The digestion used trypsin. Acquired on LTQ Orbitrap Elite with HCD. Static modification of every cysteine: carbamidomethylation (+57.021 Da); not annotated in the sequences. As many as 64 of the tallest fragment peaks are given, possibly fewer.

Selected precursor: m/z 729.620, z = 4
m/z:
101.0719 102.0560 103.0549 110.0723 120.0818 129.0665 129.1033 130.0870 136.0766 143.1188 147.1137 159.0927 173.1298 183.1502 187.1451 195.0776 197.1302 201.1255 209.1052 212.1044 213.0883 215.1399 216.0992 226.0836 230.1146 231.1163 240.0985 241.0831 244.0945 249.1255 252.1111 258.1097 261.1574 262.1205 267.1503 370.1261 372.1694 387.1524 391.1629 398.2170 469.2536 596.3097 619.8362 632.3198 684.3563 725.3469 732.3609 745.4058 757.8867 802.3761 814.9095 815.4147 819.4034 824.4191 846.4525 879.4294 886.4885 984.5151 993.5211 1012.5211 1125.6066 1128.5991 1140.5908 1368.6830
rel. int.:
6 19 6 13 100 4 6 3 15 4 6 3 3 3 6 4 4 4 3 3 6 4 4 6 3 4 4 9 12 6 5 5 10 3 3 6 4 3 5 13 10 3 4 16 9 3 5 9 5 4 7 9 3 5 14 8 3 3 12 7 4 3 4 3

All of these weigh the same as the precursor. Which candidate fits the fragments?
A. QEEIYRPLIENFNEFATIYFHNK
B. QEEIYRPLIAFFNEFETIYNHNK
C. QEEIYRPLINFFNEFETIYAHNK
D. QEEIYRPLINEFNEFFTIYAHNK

D, i.e. QEEIYRPLINEFNEFFTIYAHNK.

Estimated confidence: 99%
Matched peaks:
| m/z | ion |
|---|---|
| 101.0719 | a1 |
| 102.0560 | imm(E) |
| 110.0723 | imm(H) |
| 120.0818 | imm(F) |
| 129.1033 | y1-H2O |
| 130.0870 | y1-NH3 |
| 136.0766 | imm(Y) |
| 147.1137 | y1 |
| 187.1451 | int(TI-CO) |
| 197.1302 | int(TI-H2O) |
| 209.1052 | int(AH) |
| 215.1399 | int(TI) |
| 216.0992 | int(NE-CO) |
| 226.0836 | int(NE-H2O) |
| 230.1146 | a2 |
| 231.1163 | int(FT-H2O) |
| 240.0985 | b2-H2O |
| 241.0831 | b2-NH3 |
| 244.0945 | int(NE) |
| 249.1255 | int(FT) |
| 252.1111 | int(HN) |
| 258.1097 | b2 |
| 261.1574 | y2 |
| 262.1205 | int(FN) |
| 370.1261 | b3-NH3 |
| 372.1694 | int(YAH) |
| 387.1524 | b3 |
| 391.1629 | int(NEF) |
| 398.2170 | y3 |
| 469.2536 | y4 |
| 619.8362 | b10-H2O²⁺ |
| 632.3198 | y5 |
| 684.3563 | b11-H2O²⁺ |
| 745.4058 | y6 |
| 757.8867 | b12-H2O²⁺ |
| 802.3761 | b6-NH3 |
| 814.9095 | b13-H2O²⁺ |
| 815.4147 | b13-H2O²⁺+i |
| 819.4034 | b6 |
| 846.4525 | y7 |
| 879.4294 | b14-H2O²⁺ |
| 993.5211 | y8 |
| 1012.5211 | b8-NH3 |
| 1125.6066 | b9-NH3 |
| 1140.5908 | y9 |
| 1368.6830 | b11-NH3 |